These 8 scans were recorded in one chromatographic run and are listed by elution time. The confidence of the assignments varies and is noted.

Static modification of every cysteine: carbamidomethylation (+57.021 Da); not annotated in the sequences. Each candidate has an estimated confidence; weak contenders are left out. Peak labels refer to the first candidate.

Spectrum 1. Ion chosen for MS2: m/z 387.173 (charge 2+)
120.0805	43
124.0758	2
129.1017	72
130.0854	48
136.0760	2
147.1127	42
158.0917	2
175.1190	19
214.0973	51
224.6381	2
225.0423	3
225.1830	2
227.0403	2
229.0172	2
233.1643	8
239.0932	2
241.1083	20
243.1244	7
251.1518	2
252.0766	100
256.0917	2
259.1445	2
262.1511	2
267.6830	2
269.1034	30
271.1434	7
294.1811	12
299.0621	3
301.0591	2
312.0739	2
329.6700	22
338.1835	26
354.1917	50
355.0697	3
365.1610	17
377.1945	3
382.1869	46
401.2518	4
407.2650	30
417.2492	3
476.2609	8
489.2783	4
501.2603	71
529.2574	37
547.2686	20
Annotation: -
Matches: none found

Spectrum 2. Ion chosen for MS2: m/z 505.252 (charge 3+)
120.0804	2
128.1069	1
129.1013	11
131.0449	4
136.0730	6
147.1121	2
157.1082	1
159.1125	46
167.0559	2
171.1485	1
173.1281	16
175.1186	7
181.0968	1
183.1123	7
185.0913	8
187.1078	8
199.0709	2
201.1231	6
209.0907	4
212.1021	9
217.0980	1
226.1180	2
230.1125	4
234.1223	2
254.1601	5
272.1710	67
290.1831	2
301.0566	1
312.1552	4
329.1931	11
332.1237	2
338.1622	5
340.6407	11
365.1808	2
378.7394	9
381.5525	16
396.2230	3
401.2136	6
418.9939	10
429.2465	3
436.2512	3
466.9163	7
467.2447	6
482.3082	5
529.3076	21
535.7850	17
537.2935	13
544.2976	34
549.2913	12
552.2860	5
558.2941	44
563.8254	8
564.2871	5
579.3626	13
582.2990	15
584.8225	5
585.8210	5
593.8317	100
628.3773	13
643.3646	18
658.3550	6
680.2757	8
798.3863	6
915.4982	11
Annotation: -
Matches: no reliable match

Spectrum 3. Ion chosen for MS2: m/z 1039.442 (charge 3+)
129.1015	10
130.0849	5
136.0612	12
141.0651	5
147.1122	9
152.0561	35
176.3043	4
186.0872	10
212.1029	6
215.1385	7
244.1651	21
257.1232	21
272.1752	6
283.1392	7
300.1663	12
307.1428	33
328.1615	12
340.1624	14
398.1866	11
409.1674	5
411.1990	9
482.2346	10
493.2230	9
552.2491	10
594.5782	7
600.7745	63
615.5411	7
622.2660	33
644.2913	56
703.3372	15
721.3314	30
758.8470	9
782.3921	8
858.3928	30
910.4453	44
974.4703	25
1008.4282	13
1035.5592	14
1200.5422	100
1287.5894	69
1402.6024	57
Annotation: 147.11 is y1 +K; 307.14 is y2 +C; 493.22 is y3 +W; 622.27 is y4 +E; 721.33 is y5 +V; 858.39 is y6 +H; 552.25 is y9²⁺ +TGS; 1200.54 is y10 +P; 600.77 is y10²⁺; 1287.59 is y11 +S; 644.29 is y11²⁺; 1402.60 is y12 +D; 257.12 is b4; 328.16 is b5 +A; 1008.43 is b11; 129.10 is y1-H2O; 130.08 is y1-NH3; 411.20 is b6-H2O; 482.23 is b7-H2O; 782.39 is b10-H3PO4; 910.45 is b11-H3PO4; 300.17 is a5; 186.09 is int(AGG); 215.14 is int(TL)
Matches:
- AAGGATAGS[Phospho]RQPS[Phospho]VETLDSPTGSHVEWCK	50%
- AAGGAT[Phospho]AGSRQPS[Phospho]VETLDSPTGSHVEWCK	20%
- AAGGATAGS[Phospho]RQPSVET[Phospho]LDSPTGSHVEWCK	20%
- AAGGAT[Phospho]AGSRQPSVET[Phospho]LDSPTGSHVEWCK	5%

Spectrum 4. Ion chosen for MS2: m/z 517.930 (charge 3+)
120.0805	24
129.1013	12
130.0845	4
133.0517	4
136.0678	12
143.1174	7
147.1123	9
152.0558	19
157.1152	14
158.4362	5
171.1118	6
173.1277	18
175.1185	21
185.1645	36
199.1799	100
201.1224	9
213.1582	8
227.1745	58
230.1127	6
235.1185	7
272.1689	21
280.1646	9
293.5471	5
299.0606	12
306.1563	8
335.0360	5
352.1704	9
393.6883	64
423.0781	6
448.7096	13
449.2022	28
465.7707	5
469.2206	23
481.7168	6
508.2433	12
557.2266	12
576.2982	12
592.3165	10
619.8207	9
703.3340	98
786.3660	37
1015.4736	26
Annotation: 175.12 is y1 +R; 306.16 is y2 +M; 469.22 is y3 +Y; 235.12 is y3²⁺; 703.33 is y5 +PH; 352.17 is y5²⁺; 557.23 is y8²⁺ +TQT[Phospho]; 227.17 is b2 +IL; 786.37 is y6-H3PO4; 393.69 is y6-H3PO4²⁺; 1015.47 is y8-H3PO4; 508.24 is y8-H3PO4²⁺; 199.18 is a2; 173.13 is int(VT-CO); 185.16 is int(IV-CO); 201.12 is int(VT); 213.16 is int(IV); 230.11 is int(TQ)
Matches:
- ILIVTQT[Phospho]PHYMR	99%
Matched intensity: 68%

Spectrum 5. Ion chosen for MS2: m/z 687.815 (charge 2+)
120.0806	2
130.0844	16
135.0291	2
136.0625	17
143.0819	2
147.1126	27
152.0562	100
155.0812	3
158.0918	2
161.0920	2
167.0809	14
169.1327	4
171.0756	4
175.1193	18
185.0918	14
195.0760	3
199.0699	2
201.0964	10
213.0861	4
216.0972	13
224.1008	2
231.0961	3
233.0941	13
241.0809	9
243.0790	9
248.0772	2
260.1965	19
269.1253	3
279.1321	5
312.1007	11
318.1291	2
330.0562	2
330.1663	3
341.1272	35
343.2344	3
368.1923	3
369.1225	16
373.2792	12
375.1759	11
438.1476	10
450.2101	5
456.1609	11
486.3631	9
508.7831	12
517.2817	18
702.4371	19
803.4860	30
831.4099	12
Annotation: 147.11 is y1 +K; 260.20 is y2 +I; 373.28 is y3 +L; 486.36 is y4 +L; 702.44 is y6 +SE; 803.49 is y7 +T; 130.08 is y1-NH3; 508.78 is y10-H3PO4²⁺; 243.08 is b2-H2O; 233.09 is a2; 318.13 is int(TSE); 330.17 is int(SEL)
Matches:
- EMS[Phospho]GSTSELLIK	75%
- EMSGS[Phospho]TSELLIK	20%

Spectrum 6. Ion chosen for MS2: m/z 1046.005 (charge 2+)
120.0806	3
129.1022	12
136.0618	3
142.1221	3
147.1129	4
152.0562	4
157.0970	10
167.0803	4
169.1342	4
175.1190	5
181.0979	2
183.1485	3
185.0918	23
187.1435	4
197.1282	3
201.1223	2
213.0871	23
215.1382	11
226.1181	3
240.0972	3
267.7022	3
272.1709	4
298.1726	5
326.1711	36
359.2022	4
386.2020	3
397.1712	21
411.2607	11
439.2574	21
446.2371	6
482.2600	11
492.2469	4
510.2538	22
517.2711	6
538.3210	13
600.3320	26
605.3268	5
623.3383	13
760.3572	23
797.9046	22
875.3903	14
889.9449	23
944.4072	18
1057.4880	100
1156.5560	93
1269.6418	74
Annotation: 175.12 is y1 +R; 272.17 is y2 +P; 359.20 is y3 +S; 446.24 is y4 +S; 517.27 is y5 +A; 760.36 is y7 +NE; 875.39 is y8 +D; 215.14 is b2 +LT; 944.41 is y9-H3PO4; 1057.49 is y10-H3PO4; 1156.56 is y11-H3PO4; 1269.64 is y12-H3PO4; 797.90 is y15-H3PO4²⁺; 889.94 is y17-H3PO4²⁺; 197.13 is b2-H2O; 187.14 is a2; 157.10 is int(PS-CO); 167.08 is int(PS-H2O); 185.09 is int(PS); 213.09 is int(PD); 326.17 is int(PDI); 397.17 is int(PSPD); 439.26 is int(PDII); 510.25 is int(PSPDI); 538.32 is int(PDIIV); 623.34 is int(PSPDII)
Matches:
- LTPSPDIIVLS[Phospho]DNEASSPR	99%
Matched intensity: 84%

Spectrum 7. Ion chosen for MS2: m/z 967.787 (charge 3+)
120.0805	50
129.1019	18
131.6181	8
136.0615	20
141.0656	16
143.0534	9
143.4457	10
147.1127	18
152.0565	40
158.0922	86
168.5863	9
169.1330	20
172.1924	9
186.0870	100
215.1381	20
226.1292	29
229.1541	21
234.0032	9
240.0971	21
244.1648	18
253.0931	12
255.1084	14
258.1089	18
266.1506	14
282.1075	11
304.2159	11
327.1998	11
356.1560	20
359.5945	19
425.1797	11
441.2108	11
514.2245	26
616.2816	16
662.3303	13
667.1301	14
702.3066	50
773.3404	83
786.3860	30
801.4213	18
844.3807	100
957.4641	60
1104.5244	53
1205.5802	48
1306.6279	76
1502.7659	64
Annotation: 147.11 is y1 +K; 514.22 is y4 +HDD; 702.31 is y6 +ST; 773.34 is y7 +A; 844.38 is y8 +A; 957.46 is y9 +L; 1104.52 is y10 +F; 1205.58 is y11 +T; 1306.63 is y12 +T; 186.09 is b2 +NA; 129.10 is y1-H2O; 786.39 is y15-H3PO4²⁺; 255.11 is b3-H2O; 356.16 is b4-H2O; 158.09 is a2; 253.09 is int(HD); 120.08 is immonium F
Matches:
- NASTSTSVINVTGS[Phospho]PVTTFLAASTHDDK	80%

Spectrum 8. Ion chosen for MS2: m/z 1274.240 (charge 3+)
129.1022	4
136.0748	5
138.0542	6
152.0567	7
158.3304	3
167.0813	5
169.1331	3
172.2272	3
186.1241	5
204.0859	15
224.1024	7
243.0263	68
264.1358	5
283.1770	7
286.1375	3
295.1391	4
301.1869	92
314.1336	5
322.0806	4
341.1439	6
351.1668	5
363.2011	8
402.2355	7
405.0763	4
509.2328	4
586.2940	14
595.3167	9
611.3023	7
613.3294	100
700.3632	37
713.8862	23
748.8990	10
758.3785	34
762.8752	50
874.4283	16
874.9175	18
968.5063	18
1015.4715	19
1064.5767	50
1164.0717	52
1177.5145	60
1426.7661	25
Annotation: 301.19 is y3 +PGK; 402.24 is y4 +T; 613.33 is y7 +PGG; 700.36 is y8 +S; 1064.58 is y12; 762.88 is y16²⁺; 129.10 is y1-H2O; 186.12 is y2-H2O; 283.18 is y3-H2O; 595.32 is y7-H2O; 1426.77 is y16-H3PO4; 713.89 is y16-H3PO4²⁺; 874.43 is y19-H2O²⁺; 874.92 is y19-NH3²⁺; 286.14 is int(VAD); 314.13 is int(PES); 322.08 is int(S[Phospho]PG); 611.30 is int(PESPVT); 136.07 is immonium Y
Matches:
- AMVADNS[Phospho]LYDPESPVTPSTPGSPPVS[Phospho]PGPLSPGGTPGK	20%
- AMVADNSLYDPES[Phospho]PVTPSTPGSPPVS[Phospho]PGPLSPGGTPGK	15%
- AMVADNSLYDPESPVT[Phospho]PSTPGSPPVS[Phospho]PGPLSPGGTPGK	5%
- AMVADNSLYDPESPVTPSTPGS[Phospho]PPVS[Phospho]PGPLSPGGTPGK	5%

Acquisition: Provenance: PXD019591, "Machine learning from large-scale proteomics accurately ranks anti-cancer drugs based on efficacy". Sample: Homo sapiens. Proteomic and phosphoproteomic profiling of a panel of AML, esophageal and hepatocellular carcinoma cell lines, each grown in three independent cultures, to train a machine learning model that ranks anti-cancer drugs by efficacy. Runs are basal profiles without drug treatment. Conditions of this sample: material: cancer cell line. Digestion: trypsin. Run on Q Exactive Plus.